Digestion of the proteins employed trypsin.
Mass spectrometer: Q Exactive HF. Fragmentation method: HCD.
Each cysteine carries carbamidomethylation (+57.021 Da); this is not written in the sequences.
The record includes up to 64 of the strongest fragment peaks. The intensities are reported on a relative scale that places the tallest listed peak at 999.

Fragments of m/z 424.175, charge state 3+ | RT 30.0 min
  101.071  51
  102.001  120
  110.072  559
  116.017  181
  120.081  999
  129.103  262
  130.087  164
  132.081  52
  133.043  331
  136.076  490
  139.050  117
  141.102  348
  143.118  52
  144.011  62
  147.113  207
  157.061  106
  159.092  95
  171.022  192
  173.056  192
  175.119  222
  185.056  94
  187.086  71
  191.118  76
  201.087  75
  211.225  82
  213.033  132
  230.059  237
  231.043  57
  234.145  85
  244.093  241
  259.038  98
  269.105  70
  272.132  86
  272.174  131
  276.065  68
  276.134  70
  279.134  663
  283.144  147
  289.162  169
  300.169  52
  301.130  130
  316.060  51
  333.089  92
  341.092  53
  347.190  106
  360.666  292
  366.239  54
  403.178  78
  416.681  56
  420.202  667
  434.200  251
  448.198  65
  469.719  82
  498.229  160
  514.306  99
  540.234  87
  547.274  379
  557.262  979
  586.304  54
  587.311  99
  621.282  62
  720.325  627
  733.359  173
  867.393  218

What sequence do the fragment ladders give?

The neutral mass of the precursor (m/z 424.175, 3+) is 1269.503 Da.

y-ion series, C-terminus onward, starting at 19.018 (water plus a proton):
y1 175.119: +156.101 = R
y2 289.162: +114.043 = N
y3 420.202: +131.040 = M
y4 557.262: +137.060 = H
y5 720.325: +163.063 = Y
y6 867.393: +147.068 = F
From: last y ion; to: whole peptide (MH+); difference: 403.12 = a gap, not read here

The b ladder begins at 1.007 (a proton) and is read from the N-terminus:
b2 276.065: +275.058 = maybe C(+57.02) + D; order not shown
b3 333.089: +57.024 = G

Joining the ladders at b 333.089 and y 867.393: 71.04 = A

Putting the steps together: [275.058]GAFYHMNR. This is not a full sequence.

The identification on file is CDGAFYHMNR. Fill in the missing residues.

The gap of 275.058 is C[Carbamidomethyl]D, calculated 275.058.
Whole peptide: calculated 1269.502 Da, measured 1269.503.

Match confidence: 99%
Assigned peaks:
110.072  imm. H
120.081  imm. F
133.043  a(1)
136.076  imm. Y
173.056  internal DG
175.119  y(1)
244.093  internal DGA
269.105  internal HM
272.132  y(2)-NH3
276.065  b(2)
276.134  internal GAF
279.134  y(4)^2
289.162  y(2)
301.130  internal YH
333.089  b(3)
360.666  y(5)^2
403.178  y(3)-NH3
420.202  y(3)
434.200  y(6)^2
448.198  internal FYH
469.719  y(7)^2
498.229  y(8)^2
540.234  y(4)-NH3
557.262  y(4)
720.325  y(5)
867.393  y(6)